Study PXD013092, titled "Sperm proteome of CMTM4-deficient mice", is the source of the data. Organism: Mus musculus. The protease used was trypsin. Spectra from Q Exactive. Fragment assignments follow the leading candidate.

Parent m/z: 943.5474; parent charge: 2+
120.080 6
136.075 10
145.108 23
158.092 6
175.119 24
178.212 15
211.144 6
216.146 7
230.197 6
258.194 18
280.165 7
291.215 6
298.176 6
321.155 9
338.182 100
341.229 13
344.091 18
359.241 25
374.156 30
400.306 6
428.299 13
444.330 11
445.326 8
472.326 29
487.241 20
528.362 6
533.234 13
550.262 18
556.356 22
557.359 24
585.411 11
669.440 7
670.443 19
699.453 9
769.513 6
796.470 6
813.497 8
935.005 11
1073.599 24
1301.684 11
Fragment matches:
175.12 y1
338.18 y2
550.26 y4
1073.60 y9
1301.68 y11
258.19 b1
359.24 b2
472.33 b3
585.41 b4
699.45 b5
813.50 b6
158.09 y1-NH3
321.16 y2-NH3
533.23 y4-NH3
341.23 b2-H2O
796.47 b6-NH3
230.20 a1
444.33 a3
211.14 int(PL)
280.17 int(PLS-H2O)
298.18 int(PLS)
136.08 Imm-Y
145.11 whole tag
Best candidate: [iTRAQ4plex]-LTLLNNPLSIIPDYR
Match confidence: almost certain, 99%
Lower-ranked matches: -
Modifications: an iTRAQ 4-plex tag on the N-terminus
Theoretical neutral mass: 1885.0795 Da
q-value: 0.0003
Source protein: Nischarin (Nisch, Q80TM9)
Position in protein: 409-423
Protein's organism: Mus musculus
Measured neutral mass: 1885.080 Da